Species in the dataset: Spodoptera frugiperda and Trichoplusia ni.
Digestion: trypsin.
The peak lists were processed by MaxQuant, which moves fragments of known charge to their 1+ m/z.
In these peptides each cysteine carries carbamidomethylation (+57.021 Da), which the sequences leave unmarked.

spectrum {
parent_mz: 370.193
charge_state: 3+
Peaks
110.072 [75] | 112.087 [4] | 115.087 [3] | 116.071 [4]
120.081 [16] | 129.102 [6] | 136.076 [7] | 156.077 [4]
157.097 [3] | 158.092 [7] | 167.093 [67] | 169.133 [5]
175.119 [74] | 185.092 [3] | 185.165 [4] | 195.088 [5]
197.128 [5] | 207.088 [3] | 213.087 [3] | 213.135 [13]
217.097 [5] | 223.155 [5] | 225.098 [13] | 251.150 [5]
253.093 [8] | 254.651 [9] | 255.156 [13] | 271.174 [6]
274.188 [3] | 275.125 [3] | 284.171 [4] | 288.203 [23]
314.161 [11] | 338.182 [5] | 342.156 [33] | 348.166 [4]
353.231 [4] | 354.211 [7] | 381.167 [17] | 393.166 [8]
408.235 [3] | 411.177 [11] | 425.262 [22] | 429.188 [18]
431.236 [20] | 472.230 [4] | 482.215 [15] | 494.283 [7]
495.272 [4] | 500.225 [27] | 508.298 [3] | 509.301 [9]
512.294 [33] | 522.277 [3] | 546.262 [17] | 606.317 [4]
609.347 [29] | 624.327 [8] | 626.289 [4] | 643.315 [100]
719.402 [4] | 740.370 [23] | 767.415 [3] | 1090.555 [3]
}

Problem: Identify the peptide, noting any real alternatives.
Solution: RYNYSHIR, confident, 99%

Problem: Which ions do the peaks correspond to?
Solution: 110.072 is imm. H, 112.087 is imm. R-17, 136.076 is imm. Y, 158.092 is y1-17, 175.119 is y1, 213.135 is y3(2+), 271.174 is y2-17, 288.203 is y2, 338.182 is y5(2+), 408.235 is y3-17, 425.262 is y3, 494.283 is y4-18, 495.272 is y4-17, 512.294 is y4

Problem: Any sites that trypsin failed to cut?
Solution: The peptide has 1, after R1.

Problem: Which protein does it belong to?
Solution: Uncharacterized protein LOC118269991 (LOC118269991, A0A9R0EDD4, Spodoptera frugiperda), residues 474 to 481 (shared; other genes: 6).